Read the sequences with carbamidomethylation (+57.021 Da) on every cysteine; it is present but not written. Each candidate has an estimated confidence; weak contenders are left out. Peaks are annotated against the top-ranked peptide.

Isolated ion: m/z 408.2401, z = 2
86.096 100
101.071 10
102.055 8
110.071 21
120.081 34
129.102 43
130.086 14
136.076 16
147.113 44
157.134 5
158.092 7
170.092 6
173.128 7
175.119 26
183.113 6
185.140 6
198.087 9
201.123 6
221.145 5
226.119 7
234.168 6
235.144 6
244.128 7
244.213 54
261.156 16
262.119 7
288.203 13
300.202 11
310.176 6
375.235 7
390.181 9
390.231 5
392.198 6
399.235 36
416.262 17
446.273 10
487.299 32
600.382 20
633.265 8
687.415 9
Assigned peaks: 175.119 (y(1)), 288.203 (y(2)), 416.262 (y(3)), 487.299 (y(4)), 600.382 (y(5)), 687.415 (y(6)), 158.092 (y(1)-NH3), 198.087 (b(2)-H2O), 101.071 (a(1)), 399.235 (prec-H2O 2+), 173.128 (int. SL-CO), 183.113 (int. SL-H2O), 201.123 (int. SL), 86.096 (imm. L/I)
Assignment: QSLAQLR, probability 99%
Mods: none | Monoisotopic mass: 814.4661 Da | Precursor mass error: -0.6 ppm | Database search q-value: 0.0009 | Order not fixed by the main ion series: none

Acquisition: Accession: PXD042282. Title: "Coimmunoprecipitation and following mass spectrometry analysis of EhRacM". The sample derives from Entamoeba histolytica HM-1:IMSS. Recorded for this sample: strain: HM-1:IMSS; material: trophozoites; genotype: empty vector (pEhEx-HA mock); treatment: DSP crosslinking; medium: BIS medium; extract: anti-HA co-immunoprecipitation eluate. The peptides come from proteins digested with trypsin. Recorded on Orbitrap Fusion Lumos.